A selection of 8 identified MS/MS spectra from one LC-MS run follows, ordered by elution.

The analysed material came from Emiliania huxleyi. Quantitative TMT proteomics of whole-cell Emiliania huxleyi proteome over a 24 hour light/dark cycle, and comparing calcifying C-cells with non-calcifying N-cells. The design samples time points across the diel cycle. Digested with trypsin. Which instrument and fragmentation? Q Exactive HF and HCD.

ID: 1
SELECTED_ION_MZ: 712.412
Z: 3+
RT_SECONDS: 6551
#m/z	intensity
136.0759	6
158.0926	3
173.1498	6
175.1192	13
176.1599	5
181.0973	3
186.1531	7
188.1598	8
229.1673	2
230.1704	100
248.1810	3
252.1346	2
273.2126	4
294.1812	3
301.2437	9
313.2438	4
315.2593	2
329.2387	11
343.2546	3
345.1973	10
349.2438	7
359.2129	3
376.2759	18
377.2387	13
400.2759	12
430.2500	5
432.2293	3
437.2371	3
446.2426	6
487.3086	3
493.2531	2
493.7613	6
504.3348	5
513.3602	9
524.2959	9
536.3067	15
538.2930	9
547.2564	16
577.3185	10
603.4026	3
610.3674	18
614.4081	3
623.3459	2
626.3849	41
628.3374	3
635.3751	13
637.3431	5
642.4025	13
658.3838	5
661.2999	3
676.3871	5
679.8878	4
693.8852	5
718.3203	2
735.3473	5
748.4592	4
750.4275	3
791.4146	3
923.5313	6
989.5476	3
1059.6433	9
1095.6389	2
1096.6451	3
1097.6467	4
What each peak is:
  230.17 tag ion
  626.38 NGK(tmt)P internal
  376.28 y1
  547.26 b3
  536.31 y2
  635.38 y3
  345.20 b1
  1059.64 y7
  538.29 b6^2
  637.34 b8^2
  693.89 b9^2
  748.46 y4
  628.34 b8-H2O^2
  661.30 b4
  432.23 b2
  750.43 b10^2
  718.32 b5
Potential peptides:
  (tmt)-DSDNGK(tmt)PTLIVC(cam)K(tmt) at M+1 [0.99]
PTMs: a TMT 6/10/11-plex tag on the N-terminus, a TMT 6/10/11-plex tag on K6, carbamidomethylation on C12 and a TMT 6/10/11-plex tag on K13; From protein: Transketolase (EMIHUDRAFT_437959, R1DMT8); Neutral mass: 2134.214 Da (M+1 peak); Order not shown by the fragments: P7-T8

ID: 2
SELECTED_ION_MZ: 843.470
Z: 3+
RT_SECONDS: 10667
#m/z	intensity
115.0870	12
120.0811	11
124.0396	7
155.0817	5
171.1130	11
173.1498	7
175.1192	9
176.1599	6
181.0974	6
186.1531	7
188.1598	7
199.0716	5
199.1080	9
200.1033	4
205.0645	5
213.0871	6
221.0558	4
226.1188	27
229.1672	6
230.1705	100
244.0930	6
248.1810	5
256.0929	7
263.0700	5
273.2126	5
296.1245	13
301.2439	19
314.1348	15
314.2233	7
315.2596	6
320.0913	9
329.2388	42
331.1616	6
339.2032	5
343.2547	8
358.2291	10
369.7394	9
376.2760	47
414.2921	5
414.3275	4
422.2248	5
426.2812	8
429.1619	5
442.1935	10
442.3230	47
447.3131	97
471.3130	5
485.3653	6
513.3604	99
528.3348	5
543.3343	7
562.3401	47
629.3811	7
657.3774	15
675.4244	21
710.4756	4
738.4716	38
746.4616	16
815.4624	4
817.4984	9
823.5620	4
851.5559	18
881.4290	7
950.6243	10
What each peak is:
  230.17 tag ion
  513.36 b3
  447.31 y2
  442.32 b2
  562.34 y3
  376.28 y1
  329.24 b1
  738.47 b5
  226.12 PQ internal
  675.42 y4
  301.24 a1
  851.56 b6
  746.46 y5
  314.13 DPT internal
  296.12 DPT-H2O internal
  171.11 PT-CO internal
  950.62 b7
  442.19 PTDQ internal
  320.09 GM(ox)D internal
  199.11 PT internal
  817.50 y6
  244.09 DQ internal
  181.10 PT-H2O internal
  485.37 a3
  213.09 DP internal
  339.20 PQL internal
  263.07 M(ox)D internal
  205.06 GM(ox) internal
  429.16 DPTD internal
  710.48 a5
  823.56 a6
  414.33 a2
  200.10 QA internal
Potential peptides:
  (tmt)-VLAPQLVGM(ox)DPTDQAAIDAK(tmt) at M+1 [0.98]
PTMs: a TMT 6/10/11-plex tag on the N-terminus, oxidation on M9 and a TMT 6/10/11-plex tag on K20; Neutral mass: 2527.388 Da (M+1 peak); Order not shown by the fragments: P4-Q5, G8-Q14

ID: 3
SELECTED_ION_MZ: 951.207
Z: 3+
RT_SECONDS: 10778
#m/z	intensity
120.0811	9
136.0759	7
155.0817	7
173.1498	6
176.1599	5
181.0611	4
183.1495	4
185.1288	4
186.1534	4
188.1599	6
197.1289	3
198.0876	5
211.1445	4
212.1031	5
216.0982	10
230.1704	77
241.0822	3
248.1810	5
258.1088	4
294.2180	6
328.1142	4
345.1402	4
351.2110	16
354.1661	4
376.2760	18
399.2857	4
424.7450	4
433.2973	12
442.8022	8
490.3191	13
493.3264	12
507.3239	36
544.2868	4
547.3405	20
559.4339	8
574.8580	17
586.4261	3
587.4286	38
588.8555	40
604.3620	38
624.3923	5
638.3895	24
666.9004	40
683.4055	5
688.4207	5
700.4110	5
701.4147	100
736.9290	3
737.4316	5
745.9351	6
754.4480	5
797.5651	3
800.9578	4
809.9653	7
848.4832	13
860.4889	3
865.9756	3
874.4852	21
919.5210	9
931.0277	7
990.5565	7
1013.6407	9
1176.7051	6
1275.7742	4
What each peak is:
  701.41 y6
  230.17 tag ion
  666.90 b8^2
  588.86 b6^2
  587.43 b1
  604.36 y5
  507.32 b5^2
  638.39 b7^2
  874.49 b12^2
  547.34 y4
  376.28 y1
  351.21 y6^2
  848.48 y7
  490.32 y3
  433.30 y2
  216.10 SQ internal
  1013.64 b5
  919.52 y8
  120.08 F immonium
  442.80 b4^2
  559.43 a1
  990.56 y9
  809.97 b11^2
  136.08 Y immonium
  155.08 PG internal
  931.03 b13^2
  745.94 b10^2
  294.22 b1^2
  1176.71 b6
  737.43 b10-H2O^2+i
  212.10 PGG internal
  198.09 SQ-H2O internal
  345.14 SQE internal
  1275.77 b7
  399.29 b3^2
  800.96 b11-H2O^2
  258.11 QE internal
  183.15 PL-CO internal
  185.13 LA internal
  424.75 y7^2
  211.14 PL internal
  736.93 b10-H2O^2
  865.98 b12-NH3^2
  797.57 b3
Potential peptides:
  (tmt)-K(tmt)PLSEYVGASQELAAFPGGGGK(tmt) at M+1 [0.99]
PTMs: a TMT 6/10/11-plex tag on the N-terminus, a TMT 6/10/11-plex tag on K1 and a TMT 6/10/11-plex tag on K22; From protein: Light harvesting protein (Lhcf4_2, R1DWS2); Neutral mass: 2850.599 Da (M+1 peak); Order not shown by the fragments: P2-L3, A9-S10

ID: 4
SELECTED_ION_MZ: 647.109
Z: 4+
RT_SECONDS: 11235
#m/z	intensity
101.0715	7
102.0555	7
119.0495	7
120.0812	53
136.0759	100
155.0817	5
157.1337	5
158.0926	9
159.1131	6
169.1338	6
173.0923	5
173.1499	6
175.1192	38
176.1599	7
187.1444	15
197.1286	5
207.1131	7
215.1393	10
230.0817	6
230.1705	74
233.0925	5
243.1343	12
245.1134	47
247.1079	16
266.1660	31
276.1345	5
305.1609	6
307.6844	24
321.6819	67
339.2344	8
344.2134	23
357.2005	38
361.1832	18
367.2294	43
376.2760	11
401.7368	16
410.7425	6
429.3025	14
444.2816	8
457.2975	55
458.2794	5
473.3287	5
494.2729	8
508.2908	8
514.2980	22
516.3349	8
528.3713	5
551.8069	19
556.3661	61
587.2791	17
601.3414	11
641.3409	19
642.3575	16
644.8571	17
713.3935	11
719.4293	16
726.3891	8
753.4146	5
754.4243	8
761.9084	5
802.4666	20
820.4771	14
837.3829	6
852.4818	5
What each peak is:
  136.08 Y immonium
  230.17 tag ion
  556.37 b3
  457.30 b2
  175.12 y1
  344.21 b1
  802.47 b5-H2O
  551.81 y8^2
  361.18 y3
  587.28 y5
  644.86 y10^2
  719.43 b4
  642.36 precursor-H2O^4
  187.14 TL-CO internal
  820.48 b5
  429.30 a2
  243.13 LE internal
  601.34 y9^2
  215.14 TL internal
  158.09 y1-NH3
  508.29 y7^2
  516.33 SAK(tmt) internal
  726.39 y11^2
  102.06 E immonium
  197.13 TL-H2O internal
  761.91 y12^2
  528.37 a3
Potential peptides:
  (tmt)-NLVYTLEAYSVSAK(tmt)PEGER at M+1 [0.99]
PTMs: a TMT 6/10/11-plex tag on the N-terminus and a TMT 6/10/11-plex tag on K14; From protein: Multifunctional fusion protein (rbcS, Q4G3F3); Neutral mass: 2584.407 Da (M+1 peak); Order not shown by the fragments: L6-E7, A13-K14, P15-E16, G17-E18

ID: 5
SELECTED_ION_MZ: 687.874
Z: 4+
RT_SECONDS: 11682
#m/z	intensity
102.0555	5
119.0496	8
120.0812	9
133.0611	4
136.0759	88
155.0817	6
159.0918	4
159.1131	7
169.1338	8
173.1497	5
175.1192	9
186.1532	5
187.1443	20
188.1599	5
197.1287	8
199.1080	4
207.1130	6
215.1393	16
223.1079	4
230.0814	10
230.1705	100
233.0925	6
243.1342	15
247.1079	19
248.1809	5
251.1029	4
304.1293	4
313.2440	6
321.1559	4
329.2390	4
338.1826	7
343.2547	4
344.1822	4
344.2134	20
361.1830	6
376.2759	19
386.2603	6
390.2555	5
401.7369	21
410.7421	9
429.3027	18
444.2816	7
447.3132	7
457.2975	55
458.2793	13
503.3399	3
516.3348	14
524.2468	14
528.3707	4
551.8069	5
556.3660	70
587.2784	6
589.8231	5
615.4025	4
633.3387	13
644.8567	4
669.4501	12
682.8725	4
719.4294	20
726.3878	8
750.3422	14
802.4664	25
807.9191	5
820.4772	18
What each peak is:
  230.17 tag ion
  136.08 Y immonium
  556.37 b3
  457.30 b2
  802.47 b5-H2O
  344.21 b1
  187.14 TL-CO internal
  719.43 b4
  820.48 b5
  429.30 a2
  215.14 TL internal
  243.13 LE internal
  524.25 y4
  750.34 y6
  516.33 SAK(tmt) internal
  633.34 y9^2
  197.13 TL-H2O internal
  726.39 y11^2
  338.18 y2
  233.09 YS-H2O internal
  102.06 E immonium
  589.82 y8^2
  807.92 y12^2
  321.16 y2-NH3
  682.87 y10^2
  223.11 YS-CO internal
  528.37 a3
  251.10 YS internal
  344.18 TLE internal
  615.40 VSAK(tmt) internal
Potential peptides:
  (tmt)-NLVYTLEAYSVSAK(tmt)PEGERY at M+1 [0.99]
PTMs: a TMT 6/10/11-plex tag on the N-terminus and a TMT 6/10/11-plex tag on K14; From protein: Multifunctional fusion protein (rbcS, Q4G3F3); Neutral mass: 2747.467 Da (M+1 peak); Order not shown by the fragments: L6-A8, A13-K14, P15-E16, G17-E18, R19-Y20

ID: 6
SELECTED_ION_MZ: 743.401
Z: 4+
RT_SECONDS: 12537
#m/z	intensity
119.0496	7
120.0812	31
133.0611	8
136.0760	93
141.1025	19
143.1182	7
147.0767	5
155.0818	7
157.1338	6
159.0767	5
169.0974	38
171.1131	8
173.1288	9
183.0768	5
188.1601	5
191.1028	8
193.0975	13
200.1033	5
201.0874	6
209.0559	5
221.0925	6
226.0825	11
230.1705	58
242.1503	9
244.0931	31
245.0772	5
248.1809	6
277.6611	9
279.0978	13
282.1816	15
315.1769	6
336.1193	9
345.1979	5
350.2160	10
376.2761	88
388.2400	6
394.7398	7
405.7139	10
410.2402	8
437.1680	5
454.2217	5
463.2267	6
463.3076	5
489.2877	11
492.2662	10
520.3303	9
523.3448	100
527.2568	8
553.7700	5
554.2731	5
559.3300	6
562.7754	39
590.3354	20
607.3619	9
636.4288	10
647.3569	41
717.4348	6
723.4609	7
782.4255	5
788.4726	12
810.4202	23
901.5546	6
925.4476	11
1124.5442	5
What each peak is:
  523.34 y2
  136.08 Y immonium
  376.28 y1
  230.17 tag ion
  647.36 b5
  169.10 PA internal
  120.08 F immonium
  244.09 DQ internal
  810.42 b6
  590.34 b4
  141.10 PA-CO internal
  282.18 ALP internal
  279.10 YD internal
  193.10 GY-CO internal
  489.29 b3
  925.45 b7
  636.43 y3
  242.15 LQ internal
  336.12 GYD internal
  171.11 AV internal
  410.24 PALQ internal
  723.46 y4
  143.12 AV-CO internal
  221.09 GY internal
  388.24 b2
  200.10 QA internal
  245.08 DE internal
  1124.54 b9
  782.43 a6
  437.17 TGYD internal
  159.08 TG internal
Potential peptides:
  (tmt)-GTTTGYDQAVALPALQAGGDESLFK(tmt) at M+2 [0.90]
PTMs: a TMT 6/10/11-plex tag on the N-terminus and a TMT 6/10/11-plex tag on K25; From protein: Oxygen-evolving enhancer protein 1 of photosystem II (PSBO_2, R1D369); Neutral mass: 2969.575 Da (M+2 peak); Order not shown by the fragments: G1-T2, Q8-A9, V10-E21

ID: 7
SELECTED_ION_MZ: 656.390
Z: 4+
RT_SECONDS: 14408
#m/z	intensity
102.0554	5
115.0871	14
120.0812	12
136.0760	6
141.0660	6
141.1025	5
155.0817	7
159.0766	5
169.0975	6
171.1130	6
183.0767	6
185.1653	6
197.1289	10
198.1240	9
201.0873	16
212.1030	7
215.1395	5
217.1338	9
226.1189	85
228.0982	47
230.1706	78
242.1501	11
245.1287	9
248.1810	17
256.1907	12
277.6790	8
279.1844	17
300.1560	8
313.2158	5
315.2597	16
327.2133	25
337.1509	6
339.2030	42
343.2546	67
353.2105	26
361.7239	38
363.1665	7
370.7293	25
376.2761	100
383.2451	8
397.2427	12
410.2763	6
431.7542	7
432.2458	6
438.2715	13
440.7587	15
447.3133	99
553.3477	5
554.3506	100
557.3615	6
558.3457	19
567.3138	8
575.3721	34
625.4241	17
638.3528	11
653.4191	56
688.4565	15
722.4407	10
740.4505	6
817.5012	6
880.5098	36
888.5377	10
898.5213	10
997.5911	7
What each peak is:
  376.28 y1
  554.35 b3
  447.31 y2
  226.12 PQ internal
  230.17 tag ion
  343.25 b1
  653.42 b4
  339.20 PQL internal
  880.51 b7-H2O
  575.37 y3
  558.35 y3-NH3
  625.42 a4
  315.26 a1
  201.09 EA internal
  688.46 y4
  438.27 VPQL internal
  242.15 QL internal
  638.35 PQLVEA internal
  888.54 y6
  197.13 VP internal
  898.52 b7
  722.44 b5-H2O
  198.12 PQ-CO internal
  300.16 VEA internal
  567.31 PQLVE internal
  212.10 PN internal
  997.59 b8
  740.45 b5
  171.11 AV internal
  141.07 SA-H2O internal
  817.50 y5
  183.08 EA-H2O internal
  557.36 y3-H2O
  159.08 SA internal
  102.06 E immonium
Potential peptides:
  (tmt)-LPNVSASVPQLVEAVAELQAK(tmt) at M+1 [0.99]
PTMs: a TMT 6/10/11-plex tag on the N-terminus and a TMT 6/10/11-plex tag on K21; Neutral mass: 2621.531 Da (M+1 peak); Order not shown by the fragments: P2-N3, A6-S7, P9-V15

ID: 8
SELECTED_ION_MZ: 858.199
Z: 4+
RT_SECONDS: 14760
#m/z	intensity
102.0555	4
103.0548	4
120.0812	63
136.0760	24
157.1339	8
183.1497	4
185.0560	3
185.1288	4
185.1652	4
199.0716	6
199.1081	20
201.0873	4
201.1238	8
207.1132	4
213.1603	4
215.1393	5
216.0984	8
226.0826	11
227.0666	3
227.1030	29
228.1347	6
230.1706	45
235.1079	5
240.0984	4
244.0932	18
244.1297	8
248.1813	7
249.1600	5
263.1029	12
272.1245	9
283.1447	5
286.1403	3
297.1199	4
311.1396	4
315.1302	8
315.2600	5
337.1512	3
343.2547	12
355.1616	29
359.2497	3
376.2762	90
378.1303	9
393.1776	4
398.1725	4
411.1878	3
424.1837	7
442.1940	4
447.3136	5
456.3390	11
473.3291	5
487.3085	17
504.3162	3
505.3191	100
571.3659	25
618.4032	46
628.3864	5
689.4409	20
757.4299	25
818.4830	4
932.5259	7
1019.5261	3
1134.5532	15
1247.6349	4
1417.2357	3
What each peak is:
  505.32 y2
  376.28 y1
  120.08 F immonium
  618.40 y3
  230.17 tag ion
  227.10 PE internal
  355.16 PEQ internal
  757.43 b5
  571.37 b3
  136.08 Y immonium
  689.44 y4
  199.11 PE-CO internal
  244.09 NE internal
  487.31 y2-H2O
  1134.55 b8
  343.25 b1
  263.10 FD internal
  456.34 b2
  226.08 NE-H2O internal
  378.13 FDD internal
  272.12 VGD internal
  157.13 AI-CO internal
  315.13 NEA internal
  216.10 QS internal
  932.53 y6
  228.13 IN internal
  315.26 a1
  628.39 b4
  283.14 FY-CO internal
  235.11 SF internal
  201.09 EA internal
  207.11 SF-CO internal
  185.17 LV-CO internal
  442.19 PEQS internal
  1247.63 b9
  297.12 NEA-H2O internal
  311.14 FY internal
  213.16 LV internal
  398.17 SFY internal
  102.06 E immonium
  185.13 AI internal
  818.48 y5
  359.25 y1-NH3
  337.15 PEQ-H2O internal
  1019.53 b7
  286.14 LDG internal
Potential peptides:
  (tmt)-LLDGEFDDLPEQSFYLVGDINEAIEK(tmt) at M+2 [0.99]
PTMs: a TMT 6/10/11-plex tag on the N-terminus and a TMT 6/10/11-plex tag on K26; From protein: ATP synthase subunit beta, chloroplastic (atpB, Q4G3C8); Neutral mass: 3428.767 Da (M+2 peak); Order not shown by the fragments: F6-D7, P10-I20